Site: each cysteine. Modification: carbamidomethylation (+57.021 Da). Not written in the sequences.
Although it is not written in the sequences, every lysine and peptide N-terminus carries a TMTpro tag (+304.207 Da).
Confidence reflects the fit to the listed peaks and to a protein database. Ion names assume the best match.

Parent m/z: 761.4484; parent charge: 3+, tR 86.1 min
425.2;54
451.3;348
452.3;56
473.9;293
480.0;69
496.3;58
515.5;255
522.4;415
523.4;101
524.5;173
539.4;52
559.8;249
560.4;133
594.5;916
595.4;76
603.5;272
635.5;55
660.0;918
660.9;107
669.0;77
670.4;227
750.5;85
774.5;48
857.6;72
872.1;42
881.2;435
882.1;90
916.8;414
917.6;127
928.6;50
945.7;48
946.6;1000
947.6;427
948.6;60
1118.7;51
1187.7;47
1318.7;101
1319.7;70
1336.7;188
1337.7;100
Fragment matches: y5++ (425.2), y1 (451.3), y1 13C (452.3), y6++ (473.9), b8-H2O++ (515.5), y2 (522.4), y2 13C (523.4), b8++ (524.5), y7++ (539.4), b9++ (559.8), b10-H2O++ (594.5), b10++ (603.5), y3 (635.5), b11-H2O++ (660.0), b11++ (669.0), y4 (750.5), b5 (774.5), b6-H2O (857.6), b15-H2O++ (872.1), b15++ (881.2), b16++ (916.8), y6-H2O (928.6), y6 (946.6), y6 13C (947.6), b9 (1118.7), b10-H2O (1187.7), b11-H2O (1318.7), b11-H2O 13C (1319.7), b11 (1336.7), b11 13C (1337.7)
Rank 1: ISGLVTTAASMPVDIAK (prob. 0.99)
Modifications: only the fixed ones
Chemical formula: C89[13C]14H178N20[15N]4O30S
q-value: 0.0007
Source protein: Mitochondrial 2-oxoglutarate/malate carrier protein (SLC25A11, Q02978)
Position in protein: 228-244
Observed mass: 2281.323 Da

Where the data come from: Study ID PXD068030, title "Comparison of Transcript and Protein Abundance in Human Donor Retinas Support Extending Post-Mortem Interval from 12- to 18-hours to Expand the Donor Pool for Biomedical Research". Species sampled: Homo sapiens. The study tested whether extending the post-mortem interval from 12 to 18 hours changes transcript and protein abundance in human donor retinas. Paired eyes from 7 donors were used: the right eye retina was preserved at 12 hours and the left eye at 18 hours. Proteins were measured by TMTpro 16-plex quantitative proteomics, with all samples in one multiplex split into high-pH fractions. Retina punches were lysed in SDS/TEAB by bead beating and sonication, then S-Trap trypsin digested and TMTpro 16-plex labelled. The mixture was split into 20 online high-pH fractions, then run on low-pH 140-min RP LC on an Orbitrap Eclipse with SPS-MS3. Recorded for this sample: material: retina (macular punch inferior to fovea); mixed in multiplex: post-mortem interval 12 h and 18 h, 7 donors; fraction: high pH fraction 32% acetonitrile. The enzyme used for digestion was trypsin. Fragment spectra were generated by CID and measured on Orbitrap Eclipse. Low-resolution MS/MS; allow 0.5 m/z on fragment masses.